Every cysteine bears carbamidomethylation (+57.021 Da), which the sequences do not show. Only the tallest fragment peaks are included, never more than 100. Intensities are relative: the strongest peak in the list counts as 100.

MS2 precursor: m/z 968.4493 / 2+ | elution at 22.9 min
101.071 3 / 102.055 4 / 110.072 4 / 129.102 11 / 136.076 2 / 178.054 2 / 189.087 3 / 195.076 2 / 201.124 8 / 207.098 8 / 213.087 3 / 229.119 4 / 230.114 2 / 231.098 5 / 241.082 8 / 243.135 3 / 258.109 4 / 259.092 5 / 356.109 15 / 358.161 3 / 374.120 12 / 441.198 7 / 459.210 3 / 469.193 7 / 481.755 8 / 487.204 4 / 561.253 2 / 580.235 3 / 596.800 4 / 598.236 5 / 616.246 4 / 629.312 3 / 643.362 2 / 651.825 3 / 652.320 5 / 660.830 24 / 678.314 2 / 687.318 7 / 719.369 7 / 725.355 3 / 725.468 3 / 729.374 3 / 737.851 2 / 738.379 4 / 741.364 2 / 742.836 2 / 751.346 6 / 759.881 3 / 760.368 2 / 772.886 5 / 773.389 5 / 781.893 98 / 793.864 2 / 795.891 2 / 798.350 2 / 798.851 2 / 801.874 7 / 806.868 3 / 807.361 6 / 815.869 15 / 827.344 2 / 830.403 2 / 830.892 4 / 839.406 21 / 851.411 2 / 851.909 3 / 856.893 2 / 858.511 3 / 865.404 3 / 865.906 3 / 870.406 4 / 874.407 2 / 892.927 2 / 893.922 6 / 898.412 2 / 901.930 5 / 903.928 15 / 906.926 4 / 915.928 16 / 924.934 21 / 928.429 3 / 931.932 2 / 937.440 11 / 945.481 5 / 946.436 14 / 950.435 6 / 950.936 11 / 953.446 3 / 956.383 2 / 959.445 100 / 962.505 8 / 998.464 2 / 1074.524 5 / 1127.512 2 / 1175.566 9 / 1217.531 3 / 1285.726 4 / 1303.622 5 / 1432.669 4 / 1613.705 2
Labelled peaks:
y2+ 207.098
y6+ 719.369
y8+ 962.505
y8++ 481.755
y10++ 596.800
y11++ 660.830
y12++ 725.355
y13++ 781.893
y14++ 839.406
y15++ 903.928
b2+ 259.092
b3+ 374.120
b4+ 487.204
b5+ 616.246
b10+ 1217.531
b11++ 687.318
b12++ 751.346
b13++ 815.869
b14++ 865.404
b15++ 915.928
y2-H2O+ 189.087
y8-NH3+ 945.481
y9-NH3+ 1074.524
y10-NH3+ 1175.566
y11-NH3+ 1303.622
y11-H2O++ 651.825
y11-NH3++ 652.320
y12-NH3+ 1432.669
y13-H2O++ 772.886
y14-H2O++ 830.403
y14-NH3++ 830.892
b2-H2O+ 241.082
b3-H2O+ 356.109
b4-H2O+ 469.193
b5-H2O+ 598.236
b7-H2O+ 827.344
b8-H2O+ 956.383
b11-H2O++ 678.314
b12-NH3++ 742.836
b13-NH3+ 1613.705
b13-H2O++ 806.868
b13-NH3++ 807.361
b14-NH3++ 856.893
b15-H2O++ 906.926
a1+ 102.055
a2+ 231.098
a4+ 459.210
parent-H2O++ 959.445
internal-VT 201.124
internal-DL 229.119
internal-QT 230.114
internal-LE 243.135
internal-EQ 258.109
internal-EDL 358.161
imm(Q) 101.071
y13-H2O++ iso1 773.389
b14++ iso1 865.906
Top hit: EEDLEQTESRRQEVTS (firm, 99%)
Modifications: none
Chemical formula: C76H126N24O35
Intensity explained: 74%
Bond coverage: 13 of 15
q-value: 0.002

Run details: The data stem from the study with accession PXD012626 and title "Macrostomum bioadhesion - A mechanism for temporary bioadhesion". Origin (species): Macrostomum lignano. Experimental condition: strain: DV1; material: tail tissue; extract: deglycosylated. Proteins were cut into peptides with Lys-N. Acquisition details: instrument Q Exactive, fragmentation HCD.